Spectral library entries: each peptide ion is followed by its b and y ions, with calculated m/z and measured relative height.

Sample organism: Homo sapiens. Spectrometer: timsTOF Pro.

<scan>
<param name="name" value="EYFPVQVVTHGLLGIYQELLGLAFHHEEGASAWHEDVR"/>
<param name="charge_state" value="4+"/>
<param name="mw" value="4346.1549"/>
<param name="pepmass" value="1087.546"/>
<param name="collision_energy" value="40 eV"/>
<masses>274.187 293.113 421.201 440.182 655.316 742.401 830.367 903.901 912.432 995.961 1257.626</masses>
<heights>73 63 98 100 43 80 63 68 64 46 72</heights>
<ann>"y2" "b2" "y6++" "b3" "y5" "b13++" "y14++" "y15++" "y7" "y17++" "b11"</ann>
</scan>

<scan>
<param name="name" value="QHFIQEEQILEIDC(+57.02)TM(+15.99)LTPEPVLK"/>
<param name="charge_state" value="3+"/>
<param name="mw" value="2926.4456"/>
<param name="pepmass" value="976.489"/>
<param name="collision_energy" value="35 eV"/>
<masses>260.197 413.193 456.318 520.743 522.294 572.818 577.285 585.361 633.828 652.833 654.336 682.413 698.349 710.347 754.891 766.889 783.378 783.461 812.404 831.410 892.420 896.545 912.421 942.943 1008.523 1016.461 1040.480 1043.581 1073.003 1123.527 1144.628 1153.564 1236.575 1395.690 1419.686 1532.770</masses>
<heights>100 38 93 71 46 64 67 39 11 84 13 96 77 74 53 56 48 75 59 64 51 62 33 45 25 26 32 52 33 46 30 52 45 26 21 21</heights>
<ann>"y2" "b3" "y4" "b8++" "y9++" "y10++" "b9++" "y5" "b10++" "y11++" "b5" "y6" "b11++" "y12++" "b12++" "y13++" "b6" "y7" "b13++" "y14++" "b14++" "y8" "b7" "b15++" "y17++" "b16++" "b8" "y9" "b17++" "b18++" "y10" "b9" "b20++" "b11" "y12" "y13"</ann>
</scan>

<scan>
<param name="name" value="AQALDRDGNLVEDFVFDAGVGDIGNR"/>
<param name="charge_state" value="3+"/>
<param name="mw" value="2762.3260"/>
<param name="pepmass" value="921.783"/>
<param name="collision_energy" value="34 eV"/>
<masses>346.183 394.206 429.725 459.267 471.225 499.251 527.767 560.773 574.294 577.302 610.307 631.316 641.823 655.352 699.336 730.384 741.355 770.379 772.871 787.406 805.876 822.405 855.410 858.443 895.939 941.444 953.453 968.974 973.470 988.971 1017.482 1054.528 1067.016 1095.527 1120.538 1153.596 1209.582 1219.607 1282.639 1397.666 1481.702 1544.734</masses>
<heights>58 43 71 68 69 32 48 81 56 68 47 75 100 5 38 36 88 41 52 49 38 44 82 24 58 40 33 64 42 36 31 42 51 27 69 33 31 31 13 28 22 6</heights>
<ann>"y3" "y8++" "y9++" "y4" "b9++" "b5" "b10++" "y11++" "y5" "b11++" "y12++" "y6" "b12++" "b6" "b13++" "y7" "y14++" "b7" "b14++" "y8" "y15++" "b15++" "y16++" "y9" "b16++" "b9" "b17++" "y18++" "y10" "b18++" "b19++" "b10" "b20++" "b21++" "y11" "b11" "b23++" "y12" "b12" "b13" "y14" "b14"</ann>
</scan>

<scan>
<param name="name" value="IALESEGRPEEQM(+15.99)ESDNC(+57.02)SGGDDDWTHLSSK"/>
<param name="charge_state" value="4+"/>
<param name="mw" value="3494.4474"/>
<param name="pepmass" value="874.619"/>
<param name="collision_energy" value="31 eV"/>
<masses>427.255 514.287 643.330 856.452 940.871</masses>
<heights>65 82 100 77 62</heights>
<ann>"b4" "b5" "b6" "b8" "y17++"</ann>
</scan>

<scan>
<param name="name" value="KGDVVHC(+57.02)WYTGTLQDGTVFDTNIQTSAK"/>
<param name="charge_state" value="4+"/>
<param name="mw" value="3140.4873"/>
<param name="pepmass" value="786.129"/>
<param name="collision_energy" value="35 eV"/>
<masses>301.151 406.230 499.287 534.288 573.263 702.822 759.364 796.377 823.393 862.463 909.417 959.941 977.490 1009.475 1124.558 1381.696</masses>
<heights>52 62 64 23 100 76 55 44 37 65 21 36 5 11 10 39</heights>
<ann>"b3" "y4" "b5" "y5" "b9++" "b12++" "b13++" "b7" "b14++" "y8" "b16++" "b17++" "y9" "b18++" "y10" "y13"</ann>
</scan>

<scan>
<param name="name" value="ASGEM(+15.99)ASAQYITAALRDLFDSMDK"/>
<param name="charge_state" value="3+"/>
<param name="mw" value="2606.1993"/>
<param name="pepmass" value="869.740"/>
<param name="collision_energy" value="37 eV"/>
<masses>262.140 345.140 480.212 492.176 563.213 595.239 650.245 655.824 691.343 721.282 741.867 798.409 855.392 879.940 943.969 979.488 1023.004 1058.523 1132.040</masses>
<heights>84 100 45 34 42 46 13 45 40 44 75 71 42 46 43 43 42 45 48</heights>
<ann>"y2" "b4" "y4" "b5" "b6" "y5" "b7" "y11++" "y12++" "b8" "y13++" "y14++" "y7" "y15++" "y16++" "y17++" "y18++" "y19++" "y20++"</ann>
</scan>

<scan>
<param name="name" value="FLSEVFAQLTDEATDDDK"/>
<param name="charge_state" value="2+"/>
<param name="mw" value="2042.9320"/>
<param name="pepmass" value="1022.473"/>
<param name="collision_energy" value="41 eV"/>
<masses>261.160 377.167 477.234 492.194 576.303 593.241 664.278 723.371 793.321 794.408 908.348 922.467 1009.396 1035.551 1122.480 1250.538 1321.575 1380.668 1468.644</masses>
<heights>51 30 100 45 90 34 40 24 30 21 34 58 43 24 35 71 45 15 26</heights>
<ann>"b2" "y3" "b4" "y4" "b5" "y5" "y6" "b6" "y7" "b7" "y8" "b8" "y9" "b9" "y10" "y11" "y12" "b12" "y13"</ann>
</scan>

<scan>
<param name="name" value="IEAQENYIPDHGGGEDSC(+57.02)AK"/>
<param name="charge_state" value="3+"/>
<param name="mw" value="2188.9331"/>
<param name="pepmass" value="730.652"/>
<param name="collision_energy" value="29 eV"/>
<masses>615.246 671.788 685.315 823.325 938.892 974.411 1229.485</masses>
<heights>100 93 51 51 72 65 53</heights>
<ann>"y12++" "y13++" "b6" "y8" "y17++" "y18++" "y12"</ann>
</scan>

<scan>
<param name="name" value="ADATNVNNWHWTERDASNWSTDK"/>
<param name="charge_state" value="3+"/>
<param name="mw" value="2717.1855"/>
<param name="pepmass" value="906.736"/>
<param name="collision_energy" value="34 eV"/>
<masses>572.267 705.813 908.411 1073.970 1123.492 1134.994 1229.034</masses>
<heights>96 100 63 80 54 48 35</heights>
<ann>"b6" "b12++" "y8" "y17++" "b10" "b19++" "b21++"</ann>
</scan>

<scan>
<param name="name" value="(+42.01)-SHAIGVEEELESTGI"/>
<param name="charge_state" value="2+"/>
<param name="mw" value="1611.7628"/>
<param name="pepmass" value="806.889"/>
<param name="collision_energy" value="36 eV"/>
<masses>338.146 451.230 619.330 748.372 877.415 1162.547 1275.631</masses>
<heights>87 100 58 74 68 65 5</heights>
<ann>"b3" "b4" "y6" "y7" "y8" "y11" "y12"</ann>
</scan>

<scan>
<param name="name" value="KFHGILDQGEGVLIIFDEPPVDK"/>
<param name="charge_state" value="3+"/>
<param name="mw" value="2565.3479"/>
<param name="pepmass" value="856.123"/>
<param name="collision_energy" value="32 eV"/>
<masses>262.140 361.208 470.251 473.729 530.271 555.314 563.288 586.814 591.799 641.333 684.356 696.419 697.875 754.417 799.383 810.959 811.446 884.493 942.007 946.452 1006.528 1055.054 1059.536 1125.569 1153.115 1172.620</masses>
<heights>47 21 62 51 47 35 4 42 15 41 41 9 13 41 33 57 100 40 30 18 29 47 66 38 23 22</heights>
<ann>"y2" "y3" "b4" "y8++" "y9++" "y5" "b10++" "y10++" "b11++" "b12++" "y6" "b6" "b13++" "b14++" "y7" "b15++" "b7" "b16++" "b17++" "y8" "b18++" "b19++" "y9" "b10" "b21++" "y10"</ann>
</scan>

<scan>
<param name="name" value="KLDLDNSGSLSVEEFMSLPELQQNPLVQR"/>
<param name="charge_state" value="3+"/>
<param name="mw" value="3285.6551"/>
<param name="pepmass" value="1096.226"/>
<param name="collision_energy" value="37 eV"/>
<masses>303.178 357.213 402.246 585.324 612.383 661.365 699.367 717.907 726.426 744.365 761.423 786.399 817.899 826.943 854.484 883.419 900.477 926.935 982.543 983.477 1043.537 1095.627 1096.525 1217.096 1229.637 1321.722 1338.147 1492.750</masses>
<heights>86 54 61 30 100 99 15 38 28 66 82 57 67 90 43 50 41 58 68 65 56 6 65 43 22 30 46 29</heights>
<ann>"y2" "b3" "y3" "b5" "y5" "y11++" "b6" "y12++" "y6" "b14++" "y13++" "b7" "b15++" "y14++" "y7" "b16++" "y15++" "b17++" "y8" "b18++" "b10" "y9" "b20++" "b22++" "b12" "y11" "b24++" "b27++"</ann>
</scan>

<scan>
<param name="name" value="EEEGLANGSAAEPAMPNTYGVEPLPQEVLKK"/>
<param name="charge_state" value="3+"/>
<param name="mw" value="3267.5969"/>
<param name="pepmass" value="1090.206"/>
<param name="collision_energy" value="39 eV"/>
<masses>388.135 487.360 526.329 558.241 590.850 616.403 629.278 640.385 743.321 841.514 906.499 972.019 1029.448 1056.064 1120.585 1156.104 1235.138 1263.649 1320.671</masses>
<heights>54 47 59 5 68 54 23 47 5 41 55 26 37 100 67 65 44 41 60</heights>
<ann>"b3" "y4" "y9++" "b5" "y10++" "y5" "b6" "y11++" "b7" "y7" "y16++" "y17++" "b11" "y19++" "y20++" "y21++" "y23++" "y24++" "y25++"</ann>
</scan>

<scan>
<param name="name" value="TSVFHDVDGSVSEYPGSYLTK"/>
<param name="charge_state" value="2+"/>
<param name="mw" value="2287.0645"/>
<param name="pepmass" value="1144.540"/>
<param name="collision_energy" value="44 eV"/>
<masses>611.340 687.310 1045.458 1057.520 1144.527 1144.552</masses>
<heights>64 52 26 66 100 50</heights>
<ann>"y5" "b6" "b10" "y9" "b11" "y10"</ann>
</scan>